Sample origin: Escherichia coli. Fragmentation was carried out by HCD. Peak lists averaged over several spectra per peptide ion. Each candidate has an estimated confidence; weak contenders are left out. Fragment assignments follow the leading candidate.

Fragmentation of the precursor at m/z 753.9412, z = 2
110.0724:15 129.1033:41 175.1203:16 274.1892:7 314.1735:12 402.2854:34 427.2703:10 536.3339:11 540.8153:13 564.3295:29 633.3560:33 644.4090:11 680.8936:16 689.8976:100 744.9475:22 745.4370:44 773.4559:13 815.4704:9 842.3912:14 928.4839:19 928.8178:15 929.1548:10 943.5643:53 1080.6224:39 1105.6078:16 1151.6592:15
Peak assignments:
689.8976 y12^2+
943.5643 y8
745.4370 precursor-NH3^2+
129.1033 y1-H2O
1080.6224 y9
402.2854 y3
633.3560 y11^2+
564.3295 b5
744.9475 precursor-H2O^2+
1105.6078 b10
680.8936 b12^2+
110.0724 imm(H)
1151.6592 y10
540.8153 y9^2+
773.4559 y6
644.4090 y5
536.3339 a5
427.2703 b4
Assignment: KLNAHGIELEVRK
Chance of being right: 99%
Modified residues: none; Elemental formula: C66H115N21O19; Intensity explained: 83%